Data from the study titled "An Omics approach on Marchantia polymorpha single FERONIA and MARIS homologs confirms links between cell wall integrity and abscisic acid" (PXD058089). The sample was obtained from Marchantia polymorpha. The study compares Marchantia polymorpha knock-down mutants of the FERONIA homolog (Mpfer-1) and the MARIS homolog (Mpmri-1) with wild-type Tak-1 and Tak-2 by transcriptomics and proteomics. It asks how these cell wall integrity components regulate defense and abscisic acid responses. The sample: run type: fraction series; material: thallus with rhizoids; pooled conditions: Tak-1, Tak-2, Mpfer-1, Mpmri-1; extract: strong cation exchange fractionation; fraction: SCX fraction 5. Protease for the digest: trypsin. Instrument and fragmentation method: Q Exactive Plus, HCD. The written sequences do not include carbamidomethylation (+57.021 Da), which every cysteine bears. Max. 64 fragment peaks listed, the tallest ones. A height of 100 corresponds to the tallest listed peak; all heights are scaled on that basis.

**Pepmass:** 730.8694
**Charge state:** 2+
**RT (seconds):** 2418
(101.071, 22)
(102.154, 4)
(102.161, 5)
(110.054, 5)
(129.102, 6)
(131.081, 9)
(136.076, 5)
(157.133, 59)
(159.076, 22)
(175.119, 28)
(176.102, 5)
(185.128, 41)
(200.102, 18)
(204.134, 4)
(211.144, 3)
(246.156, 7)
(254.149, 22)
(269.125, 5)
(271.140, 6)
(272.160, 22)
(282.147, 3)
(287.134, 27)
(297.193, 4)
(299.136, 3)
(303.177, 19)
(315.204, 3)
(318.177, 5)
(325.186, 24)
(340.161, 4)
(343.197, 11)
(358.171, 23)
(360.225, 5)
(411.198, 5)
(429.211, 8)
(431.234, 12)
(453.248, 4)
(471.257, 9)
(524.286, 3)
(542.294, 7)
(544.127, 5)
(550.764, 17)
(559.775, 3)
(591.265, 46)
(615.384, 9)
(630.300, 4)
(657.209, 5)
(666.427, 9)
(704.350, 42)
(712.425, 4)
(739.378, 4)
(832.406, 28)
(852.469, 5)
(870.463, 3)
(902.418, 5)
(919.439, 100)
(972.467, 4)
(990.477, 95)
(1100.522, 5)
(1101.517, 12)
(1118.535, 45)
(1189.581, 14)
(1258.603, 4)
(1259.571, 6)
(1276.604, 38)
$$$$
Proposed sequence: AISAQASQICQGAR
Assignment confidence: high
Next best: none
Elemental formula: C58H101N21O21S
Calculated mass: 1459.7202 Da
Mass error: +2.8 ppm
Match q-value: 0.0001
Residues whose order the peaks leave open: A1-I2
Peaks accounted for:
mz,ion
175.119,y_1
246.156,y_2
303.177,y_3
431.234,y_4
591.265,y_5
704.350,y_6
832.406,y_7
919.439,y_8
990.477,y_9
1118.535,y_10
559.775,y_10^2
1189.581,y_11
1276.604,y_12
185.128,b_2
272.160,b_3
343.197,b_4
471.257,b_5
542.294,b_6
870.463,b_9
902.418,y_8-17
972.467,y_9-18
1100.522,y_10-18
1101.517,y_10-17
550.764,y_10-18^2
1258.603,y_12-18
1259.571,y_12-17
254.149,b_3-18
325.186,b_4-18
453.248,b_5-18
524.286,b_6-18
739.378,b_8-18
157.133,a_2
315.204,a_4
131.081,internal-SA-28
159.076,internal-SA
200.102,internal-AQ
269.125,internal-SAQ-18
271.140,internal-AQA
287.134,internal-SAQ
358.171,internal-SAQA
101.071,Q immonium